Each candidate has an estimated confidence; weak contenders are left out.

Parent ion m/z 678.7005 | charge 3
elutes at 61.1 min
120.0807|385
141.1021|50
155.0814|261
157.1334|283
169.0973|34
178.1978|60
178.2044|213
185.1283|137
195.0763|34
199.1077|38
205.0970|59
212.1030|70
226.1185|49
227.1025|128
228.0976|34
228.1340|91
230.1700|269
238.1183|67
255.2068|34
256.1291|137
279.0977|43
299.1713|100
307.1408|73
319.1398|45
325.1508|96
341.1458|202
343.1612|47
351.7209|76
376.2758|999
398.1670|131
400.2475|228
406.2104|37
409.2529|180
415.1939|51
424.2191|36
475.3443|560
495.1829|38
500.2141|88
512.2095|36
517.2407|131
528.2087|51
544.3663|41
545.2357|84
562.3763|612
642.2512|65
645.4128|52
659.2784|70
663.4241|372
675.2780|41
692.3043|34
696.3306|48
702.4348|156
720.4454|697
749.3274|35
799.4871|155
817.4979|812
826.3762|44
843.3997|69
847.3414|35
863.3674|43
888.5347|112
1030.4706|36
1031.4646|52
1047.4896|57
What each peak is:
376.28  y_1 +K(+229.16)
475.34  y_2 +V
562.38  y_3 +S
663.42  y_4 +T
720.45  y_5 +G
817.50  y_6 +P
409.25  y_6++
888.53  y_7 +A
185.13  b_2 +AI
299.17  b_3 +N
696.33  b_7
843.40  b_8 +F
1047.49  b_10 +FG
544.37  y_3-H2O
645.41  y_4-H2O
702.43  y_5-H2O
351.72  y_5-H2O++
799.49  y_6-H2O
400.25  y_6-H2O++
826.38  b_8-NH3
1030.47  b_10-NH3
157.13  a_2
141.10  internal-AP-CO
155.08  internal-PG
169.10  internal-AP
199.11  internal-PE-CO
205.10  internal-GF
212.10  internal-NP
226.12  internal-APG
227.10  internal-PE
228.13  internal-IN
238.12  internal-PGT-H2O
256.13  internal-PGT
319.14  internal-NGF
341.15  internal-NPE
343.16  internal-PGTS
398.17  internal-PENG
545.24  internal-PENGF
692.30  internal-PENGFF
120.08  F immonium
230.17  cleaved tag
Match: AINPENGFFGVAPGTSVK(+229.16) 99%
Elemental formula: C90[13C]4H145N22[15N]O27
Monoisotopic mass: 2033.0785 Da
Precursor mass error: +0.6 ppm
Bonds covered: 12 of 17
From protein: Phosphoenolpyruvate carboxykinase, cytosolic [GTP] (Pck1, Q9Z2V4)
Residues: 325-342
Species: Mus musculus
Observed mass: 2033.080 Da

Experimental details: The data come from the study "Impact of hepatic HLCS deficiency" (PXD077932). Sampled organism(s): Mus musculus. Recorded for this sample: run type: fraction series; material: liver; genotype: Hlcs floxed; time: 24 h fasted; tmt mix: eGFP-injected control and iCre-injected Hlcs liver knockout; fraction: 4. Cleaved with trypsin. Note that the data were acquired on Orbitrap Fusion Lumos with HCD fragmentation.